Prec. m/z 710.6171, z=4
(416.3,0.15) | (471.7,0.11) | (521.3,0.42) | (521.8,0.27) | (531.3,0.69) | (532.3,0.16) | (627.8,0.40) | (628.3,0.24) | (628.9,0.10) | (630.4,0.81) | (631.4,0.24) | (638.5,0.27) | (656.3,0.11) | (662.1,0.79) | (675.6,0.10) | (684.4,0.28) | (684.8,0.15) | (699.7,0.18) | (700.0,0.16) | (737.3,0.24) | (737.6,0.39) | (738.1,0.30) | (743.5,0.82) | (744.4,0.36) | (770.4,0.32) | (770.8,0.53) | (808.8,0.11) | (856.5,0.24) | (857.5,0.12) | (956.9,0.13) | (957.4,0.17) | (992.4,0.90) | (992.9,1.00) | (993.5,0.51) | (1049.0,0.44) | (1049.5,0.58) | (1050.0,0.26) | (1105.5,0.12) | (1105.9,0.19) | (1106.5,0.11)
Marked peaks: 416.3 (y3 +LQR); 531.3 (y4 +D); 630.4 (y5 +V); 743.5 (y6 +L); 856.5 (y7 +I); 471.7 (b6(2+)); 521.3 (b7(2+) +V); 627.8 (b10(2+) +GGV); 656.3 (b11(2+) +G); 957.4 (b17(2+)); 992.9 (b18(2+) +A); 1049.5 (b19(2+) +I); 1105.9 (b20(2+) +L); 532.3 (y4+i); 631.4 (y5+i); 744.4 (y6+i); 857.5 (y7+i)
Proposed peptide: [TMTpro]-HTGDNLVGGVGQGGDDEAILVDLQR (90%)
Mass error: -1.4 ppm; Matched intensity: 49%

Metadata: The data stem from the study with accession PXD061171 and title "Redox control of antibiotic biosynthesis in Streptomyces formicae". The biological material was derived from Streptomyces formicae. Proteins were subjected to digestion with trypsin. Spectra were acquired by CID fragmentation; the instrument was Orbitrap Eclipse. The fragment scans are low resolution (about ±0.5 m/z).